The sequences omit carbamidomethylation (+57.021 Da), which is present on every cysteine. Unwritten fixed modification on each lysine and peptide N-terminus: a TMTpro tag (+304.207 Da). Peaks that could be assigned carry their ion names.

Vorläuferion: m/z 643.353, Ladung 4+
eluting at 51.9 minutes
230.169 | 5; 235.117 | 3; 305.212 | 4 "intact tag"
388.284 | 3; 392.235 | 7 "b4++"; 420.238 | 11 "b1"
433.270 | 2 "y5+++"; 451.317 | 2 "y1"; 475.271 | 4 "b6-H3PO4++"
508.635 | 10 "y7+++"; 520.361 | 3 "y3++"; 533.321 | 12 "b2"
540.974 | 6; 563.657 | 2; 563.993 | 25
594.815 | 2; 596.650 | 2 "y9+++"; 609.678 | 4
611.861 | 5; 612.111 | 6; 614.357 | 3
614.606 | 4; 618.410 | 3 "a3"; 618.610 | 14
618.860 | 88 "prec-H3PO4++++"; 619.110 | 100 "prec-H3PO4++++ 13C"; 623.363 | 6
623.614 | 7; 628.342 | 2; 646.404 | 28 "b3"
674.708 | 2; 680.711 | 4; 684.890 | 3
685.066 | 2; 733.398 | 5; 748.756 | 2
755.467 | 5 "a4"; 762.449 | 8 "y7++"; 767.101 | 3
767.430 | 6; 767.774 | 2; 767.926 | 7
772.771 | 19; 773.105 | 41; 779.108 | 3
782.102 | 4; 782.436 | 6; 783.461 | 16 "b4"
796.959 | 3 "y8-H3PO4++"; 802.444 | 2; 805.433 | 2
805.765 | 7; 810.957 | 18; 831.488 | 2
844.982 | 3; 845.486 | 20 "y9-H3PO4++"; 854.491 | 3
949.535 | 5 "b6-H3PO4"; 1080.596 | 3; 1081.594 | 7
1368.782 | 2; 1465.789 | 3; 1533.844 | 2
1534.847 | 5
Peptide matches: {"DLLHPS(ph)PEEEKRK": "confident"}
PTMs: phosphorylation on S6
Chemical formula: C92[13C]21H188N23[15N]6O35P
Theoretical neutral mass: 2569.4087 Da
Intensity explained: 56%
Cleavages seen: 8 of 12
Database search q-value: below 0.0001
Residues the ladder does not order: P5-S6, P7-E8, K11-R12

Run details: Species in the dataset: Homo sapiens and Bos taurus. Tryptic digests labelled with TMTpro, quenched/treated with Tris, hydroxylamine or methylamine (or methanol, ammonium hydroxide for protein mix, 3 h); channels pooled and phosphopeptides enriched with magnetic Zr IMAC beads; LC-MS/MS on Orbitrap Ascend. The sample: strain: Expi293; material: cell line tryptic peptides; treatment: pooled quench conditions; extract: phosphopeptide enriched (Zr IMAC); pooled channels: Tris, hydroxylamine, methylamine quench. Digestion enzyme: trypsin. How were the spectra acquired? On Orbitrap Ascend, using HCD.